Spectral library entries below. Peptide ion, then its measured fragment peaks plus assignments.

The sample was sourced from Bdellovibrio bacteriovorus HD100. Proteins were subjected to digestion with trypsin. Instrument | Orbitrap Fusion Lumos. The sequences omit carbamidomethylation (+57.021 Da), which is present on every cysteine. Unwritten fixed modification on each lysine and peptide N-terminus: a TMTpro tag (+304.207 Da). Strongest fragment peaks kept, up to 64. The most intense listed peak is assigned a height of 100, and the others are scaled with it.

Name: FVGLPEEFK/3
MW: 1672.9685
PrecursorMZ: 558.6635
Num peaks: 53
120.081 22 F immonium
199.107 20 int(PE-CO)
226.808 4
226.822 49
226.836 5
227.102 29 int(PE)
230.170 6
231.113 5
243.373 4
259.092 3 int(EE)
299.698 3 y2^2+
305.215 9 tag ion
328.151 4
356.145 24 int(PEE)
362.700 3
366.188 5
366.690 6
388.287 7
418.298 3
424.289 12 a1
434.256 12
450.316 4
451.319 55 y1
452.284 25 b1
468.262 7 y5-H2O^2+
477.267 9 y5^2+
503.215 3 int(PEEF)
518.326 9
551.352 13 b2
563.322 10
565.296 19
567.295 5
580.371 3 a3
598.387 43 y2
607.375 5
608.372 100 b3
678.374 3
678.875 5
687.385 4
687.882 5
693.462 28 a4
709.419 11 y3-H2O
721.456 65 b4
727.429 26 y3
731.372 9
741.421 8
759.429 7
775.468 5
820.422 8
821.424 10
838.462 8 y4-H2O
856.471 20 y4
953.527 9 y5
How sure: 99%

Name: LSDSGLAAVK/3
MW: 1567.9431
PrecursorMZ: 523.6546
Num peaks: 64
226.164 3 y1^2+
226.818 15
226.833 3
230.170 7
242.149 5
251.125 2
280.686 3
281.188 10
281.679 10
290.193 3
300.660 8
305.214 10 tag ion
305.663 3
336.178 9
348.257 3
368.693 5
369.194 20
378.687 6
387.691 9
388.288 4
404.212 3
404.713 8
418.299 4 b1
420.240 6
423.210 2
447.325 3
450.317 14
451.320 88 y1
489.263 2
506.269 4
507.273 17
537.371 7
550.387 9 y2
561.366 7
562.351 24
578.376 10
579.378 44
607.338 7
610.318 11
619.353 3
620.303 5
621.425 3 y3
624.365 8
637.311 24
638.313 100
692.462 16 y4
708.384 2
709.385 8
735.382 2
736.378 15
737.382 54
746.397 2 b5-H2O
763.497 6
764.410 17 b5
807.416 13
808.418 45
815.425 2
834.536 2
851.455 2
877.494 3 b6
878.451 9
879.455 34
906.486 3
992.543 2
How sure: 99%